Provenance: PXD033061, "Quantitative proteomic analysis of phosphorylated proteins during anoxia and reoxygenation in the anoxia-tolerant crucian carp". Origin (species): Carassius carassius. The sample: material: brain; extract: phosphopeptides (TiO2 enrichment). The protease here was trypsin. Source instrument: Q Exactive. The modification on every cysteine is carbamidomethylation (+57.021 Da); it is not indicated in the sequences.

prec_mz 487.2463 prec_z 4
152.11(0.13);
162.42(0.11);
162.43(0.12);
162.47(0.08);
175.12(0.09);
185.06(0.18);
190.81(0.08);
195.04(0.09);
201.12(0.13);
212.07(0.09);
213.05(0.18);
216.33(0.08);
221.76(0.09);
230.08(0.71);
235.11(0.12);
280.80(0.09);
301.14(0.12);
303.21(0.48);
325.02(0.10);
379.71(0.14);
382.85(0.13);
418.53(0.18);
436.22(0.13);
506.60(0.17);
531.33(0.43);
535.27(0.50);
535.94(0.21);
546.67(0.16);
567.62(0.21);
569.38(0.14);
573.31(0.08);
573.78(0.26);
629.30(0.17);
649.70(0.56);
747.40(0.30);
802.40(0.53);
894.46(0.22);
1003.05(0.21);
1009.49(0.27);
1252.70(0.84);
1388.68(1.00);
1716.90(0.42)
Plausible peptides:
- DNLSKLEHDFSELDRK (prob. 99%)
Modified residues: none | Theoretical neutral mass: 1944.9541 Da | Precursor mass error: +1.0 ppm | Explained intensity: 59% | Bond coverage: 9 of 15 | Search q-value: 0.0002 | Observed mass: 1944.956 Da
Ions assigned: 303.21 [y2], 152.11 [y2 2+], 531.33 [y4], 747.40 [y6], 894.46 [y7], 1009.49 [y8], 573.78 [y9 2+], 382.85 [y9 3+], 1388.68 [y11], 802.40 [y13 2+], 535.27 [y13 3+], 1716.90 [y14], 230.08 [b2], 629.30 [y10-H2O 2+], 212.07 [b2-H2O], 213.05 [b2-NH3], 201.12 [int. LS], 235.11 [int. FS]